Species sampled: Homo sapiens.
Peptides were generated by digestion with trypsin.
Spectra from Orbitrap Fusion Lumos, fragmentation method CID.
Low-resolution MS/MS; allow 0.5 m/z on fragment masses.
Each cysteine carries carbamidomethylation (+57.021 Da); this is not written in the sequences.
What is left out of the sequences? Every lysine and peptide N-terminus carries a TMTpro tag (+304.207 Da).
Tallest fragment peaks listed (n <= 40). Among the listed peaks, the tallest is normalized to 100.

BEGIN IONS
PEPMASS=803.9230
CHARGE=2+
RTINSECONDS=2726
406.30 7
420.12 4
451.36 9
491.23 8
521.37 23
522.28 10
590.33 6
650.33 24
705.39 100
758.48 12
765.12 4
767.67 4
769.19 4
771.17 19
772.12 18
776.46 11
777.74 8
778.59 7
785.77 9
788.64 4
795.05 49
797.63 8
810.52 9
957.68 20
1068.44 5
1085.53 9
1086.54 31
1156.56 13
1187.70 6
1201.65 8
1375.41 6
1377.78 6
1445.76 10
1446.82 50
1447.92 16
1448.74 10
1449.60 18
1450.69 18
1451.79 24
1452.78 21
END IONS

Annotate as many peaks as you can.
451.36: y1
810.52: y4
957.68: y5
1086.54: y6
1201.65: y7
406.30: b1
521.37: b2
650.33: b3
797.63: b4
1085.53: b6
1156.56: b7
795.05: p-H2O^2

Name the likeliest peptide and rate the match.
#1 TDEFCQAK (near certain, 99%)

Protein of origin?
LEM domain-containing protein 2 (LEMD2, Q8NC56), residues 257 to 264.

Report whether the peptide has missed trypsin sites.
None were missed.

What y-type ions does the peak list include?
y1, y4, y5, y6 and y7.

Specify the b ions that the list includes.
b1, b2, b3, b4, b6 and b7.